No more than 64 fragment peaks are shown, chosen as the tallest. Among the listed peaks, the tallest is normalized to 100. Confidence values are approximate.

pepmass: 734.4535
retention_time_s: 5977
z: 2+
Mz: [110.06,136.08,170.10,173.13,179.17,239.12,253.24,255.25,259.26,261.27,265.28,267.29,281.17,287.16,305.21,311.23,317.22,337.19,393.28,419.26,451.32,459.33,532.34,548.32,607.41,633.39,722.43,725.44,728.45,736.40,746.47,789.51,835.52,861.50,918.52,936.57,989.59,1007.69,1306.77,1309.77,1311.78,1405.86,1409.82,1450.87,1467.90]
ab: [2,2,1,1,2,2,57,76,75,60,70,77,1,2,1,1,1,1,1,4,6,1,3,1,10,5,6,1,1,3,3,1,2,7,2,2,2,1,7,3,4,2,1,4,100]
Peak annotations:
y(1) +K(+304.21)	451.32
y(3) +GV	607.41
y(4) +D	722.43
y(5) +L	835.52
y(6) +T	936.57
b(1) +(+304.21)-N	419.26
b(2) +L	532.34
b(3) +T	633.39
b(4) +L	746.47
b(5) +D	861.50
b(6) +G	918.52
b(4)-H2O	728.45
p	1467.90
Best candidate: (+304.21)-NLTLDGVK(+304.21) (prob. 90%)
Mods: a TMTpro tag on the N-terminus and a TMTpro tag on K8; Elemental formula: C53[13C]14H116N12[15N]4O19; Share of listed intensity explained: 24%; Precursor neutral mass: 1466.892 Da; Cleavage: one end was not made by the enzyme; Order not fixed by the main ion series: none

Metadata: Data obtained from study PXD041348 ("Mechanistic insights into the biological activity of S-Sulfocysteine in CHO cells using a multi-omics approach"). Sample species: Cricetulus griseus. Recorded for this sample: run type: fraction series; strain: CHO-K1 GS; material: cells; extract: tryptic peptides, high pH reversed-phase fraction; fraction: fraction 3. Cleaved with trypsin. Recorded on timsTOF Pro.